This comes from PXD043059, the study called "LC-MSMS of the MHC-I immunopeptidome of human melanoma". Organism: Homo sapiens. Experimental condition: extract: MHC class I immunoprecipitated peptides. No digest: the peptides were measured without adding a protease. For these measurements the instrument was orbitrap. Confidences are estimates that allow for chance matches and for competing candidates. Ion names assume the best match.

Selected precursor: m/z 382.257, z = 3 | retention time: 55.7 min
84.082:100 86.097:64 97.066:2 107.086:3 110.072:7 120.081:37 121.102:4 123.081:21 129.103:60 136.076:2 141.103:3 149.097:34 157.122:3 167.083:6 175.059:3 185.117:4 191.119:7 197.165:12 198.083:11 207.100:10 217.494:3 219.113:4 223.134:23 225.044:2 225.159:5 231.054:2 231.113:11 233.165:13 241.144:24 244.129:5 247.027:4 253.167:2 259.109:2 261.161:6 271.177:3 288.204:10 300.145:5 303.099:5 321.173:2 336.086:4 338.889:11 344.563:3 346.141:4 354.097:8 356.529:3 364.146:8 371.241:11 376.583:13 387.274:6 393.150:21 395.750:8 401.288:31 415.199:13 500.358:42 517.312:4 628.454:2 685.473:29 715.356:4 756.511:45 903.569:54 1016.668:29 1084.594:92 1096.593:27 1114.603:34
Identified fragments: 84.082 is imm. K-NH3, 86.097 is imm. L/I, 120.081 is imm. F, 225.159 is b2-NH3, 271.177 is y2-NH3, 288.204 is y2, 371.241 is b3-H2O, 376.583 is precursor-NH3+++, 401.288 is y3, 500.358 is y4, 517.312 is b5, 628.454 is y5, 685.473 is y6, 756.511 is y7, 903.569 is y8, 1016.668 is y9
Ranking:
* KIFAGKVLRL - confident, 99%
Modified residues: none
Monoisotopic mass: 1143.7492 Da
Matched intensity: 46%
Bond coverage: 8 of 9
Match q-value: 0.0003
Measured neutral mass: 1143.749 Da
Order not fixed by the main ion series: R9-L10